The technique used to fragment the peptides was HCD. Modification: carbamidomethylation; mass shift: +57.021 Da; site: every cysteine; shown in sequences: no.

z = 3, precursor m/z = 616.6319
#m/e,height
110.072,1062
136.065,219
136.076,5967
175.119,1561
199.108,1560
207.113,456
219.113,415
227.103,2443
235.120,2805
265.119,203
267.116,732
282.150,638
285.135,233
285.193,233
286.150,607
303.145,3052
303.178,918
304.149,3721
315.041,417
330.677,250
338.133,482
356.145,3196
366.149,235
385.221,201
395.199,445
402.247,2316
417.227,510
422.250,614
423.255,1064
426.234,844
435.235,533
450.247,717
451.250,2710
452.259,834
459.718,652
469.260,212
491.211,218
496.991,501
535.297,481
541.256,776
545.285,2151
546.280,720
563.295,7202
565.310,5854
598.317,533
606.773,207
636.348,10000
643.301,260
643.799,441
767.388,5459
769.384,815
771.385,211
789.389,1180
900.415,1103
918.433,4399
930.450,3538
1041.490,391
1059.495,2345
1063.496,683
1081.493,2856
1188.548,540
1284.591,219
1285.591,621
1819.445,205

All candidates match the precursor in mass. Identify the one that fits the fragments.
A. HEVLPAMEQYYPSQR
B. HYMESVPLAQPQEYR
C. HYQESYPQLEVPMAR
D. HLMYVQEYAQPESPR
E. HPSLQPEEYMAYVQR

Selected: E, HPSLQPEEYMAYVQR.

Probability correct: 0.99
Peak assignments:
ion	m/z
imm. H	110.072
imm. Y	136.076
y1	175.119
int(PE-CO)	199.108
int(PE)	227.103
b2	235.120
b5++	282.150
y2-NH3	286.150
y2	303.178
b6++	330.677
int(PEE-H2O)	338.133
int(PEE)	356.145
int(YMA)	366.149
y3-NH3	385.221
b7++	395.199
y3	402.247
b4-H2O	417.227
int(PSLQ)	426.234
b4	435.235
b8++	459.718
a5	535.297
b9++	541.256
b5-H2O	545.285
b5	563.295
y4	565.310
b10++	606.773
y5	636.348
y10++	643.301
y6	767.388
b7-H2O	771.385
b7	789.389
b8-H2O	900.415
b8	918.433
y7	930.450
y8-H2O	1041.490
y8	1059.495
b9	1081.493
y9	1188.548
y10	1285.591